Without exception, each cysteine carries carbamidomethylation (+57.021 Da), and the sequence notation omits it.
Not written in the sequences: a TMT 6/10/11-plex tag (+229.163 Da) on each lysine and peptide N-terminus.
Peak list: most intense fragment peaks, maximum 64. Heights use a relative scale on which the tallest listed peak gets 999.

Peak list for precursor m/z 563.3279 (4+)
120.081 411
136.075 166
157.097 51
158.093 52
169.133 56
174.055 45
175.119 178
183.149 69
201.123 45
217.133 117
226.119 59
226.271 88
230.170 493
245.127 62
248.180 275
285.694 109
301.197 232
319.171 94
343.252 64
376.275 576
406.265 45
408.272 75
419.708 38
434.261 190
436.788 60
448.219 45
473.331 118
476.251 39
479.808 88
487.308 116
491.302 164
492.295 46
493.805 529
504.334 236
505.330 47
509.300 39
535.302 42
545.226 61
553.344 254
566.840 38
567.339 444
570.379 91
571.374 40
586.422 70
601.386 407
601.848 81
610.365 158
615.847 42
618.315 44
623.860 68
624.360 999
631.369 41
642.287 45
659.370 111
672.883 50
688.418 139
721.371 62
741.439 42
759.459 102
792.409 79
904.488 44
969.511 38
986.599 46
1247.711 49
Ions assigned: 624.360 b_7 2+, 376.275 y_1, 493.805 b_5 2+, 230.170 whole tag, 567.339 b_6 2+, 120.081 immonium F, 601.386 y_3, 504.334 y_2, 301.197 y_3 2+, 688.418 y_4, 217.133 internal-PF-CO, 487.308 y_2-NH3, 759.459 y_5, 408.272 b_3 2+, 245.127 internal-PF, 436.788 b_4 2+, 226.119 internal-PQ, 672.883 b_8 2+, 1247.711 b_7, 986.599 b_5, 741.439 y_5-H2O, 615.847 b_7-NH3 2+
Plausible peptides: {"KVEGNFNPFASPQK": "near certain, 99%"}
Mods: only the fixed ones
Formula: C95[13C]12H167N22[15N]3O27
Calculated monoisotopic mass: 2249.2777 Da
Error: +2.1 ppm
Intensity explained: 60%
Backbone bonds with an ion: 11 of 13
From protein: Protein ILRUN (ILRUN, Q9H6K1)
Position in protein: 205-218

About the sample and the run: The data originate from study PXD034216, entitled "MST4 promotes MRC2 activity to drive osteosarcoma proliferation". Origin (species): Homo sapiens. Protease used: trypsin. Precursors were fragmented using HCD; instrument: Orbitrap Fusion.